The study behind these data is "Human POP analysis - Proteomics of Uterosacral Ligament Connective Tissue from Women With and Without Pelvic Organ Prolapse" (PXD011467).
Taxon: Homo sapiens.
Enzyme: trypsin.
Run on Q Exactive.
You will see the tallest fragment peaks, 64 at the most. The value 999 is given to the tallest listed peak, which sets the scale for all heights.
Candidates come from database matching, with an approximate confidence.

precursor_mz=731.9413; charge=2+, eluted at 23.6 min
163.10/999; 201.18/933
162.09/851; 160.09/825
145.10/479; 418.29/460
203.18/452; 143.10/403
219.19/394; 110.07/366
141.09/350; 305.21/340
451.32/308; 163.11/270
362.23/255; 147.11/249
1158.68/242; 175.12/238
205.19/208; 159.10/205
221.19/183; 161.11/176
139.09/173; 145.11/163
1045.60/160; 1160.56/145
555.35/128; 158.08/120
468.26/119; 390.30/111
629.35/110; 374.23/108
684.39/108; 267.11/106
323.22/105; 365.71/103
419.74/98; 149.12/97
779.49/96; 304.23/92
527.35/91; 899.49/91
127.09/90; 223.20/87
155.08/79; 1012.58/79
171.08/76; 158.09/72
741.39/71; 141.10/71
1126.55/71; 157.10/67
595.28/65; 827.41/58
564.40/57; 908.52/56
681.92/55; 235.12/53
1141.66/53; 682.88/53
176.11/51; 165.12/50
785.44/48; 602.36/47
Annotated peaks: 451.32 (y1); 564.40 (y2); 779.49 (y4); 908.52 (y5); 1045.60 (y6); 418.29 (b1); 555.35 (b2); 684.39 (b3); 785.44 (b4); 899.49 (b5); 1012.58 (b6); 390.30 (a1); 527.35 (a2); 110.07 (Imm-H); 305.21 (tag ion)
Match: (itraq8)-IHETNLK(itraq8) - 99%
Modifications: an iTRAQ 8-plex tag on the N-terminus and an iTRAQ 8-plex tag on K7
Elemental formula: C51[13C]14H111N17[15N]2O18
Calculated mass: 1461.8765 Da
Mass error: -5.8 ppm
Explained intensity: 19%
Bonds covered: 6 of 6
Taxon: Homo sapiens
Neutral mass: 1461.868 Da
Order taken from the database: none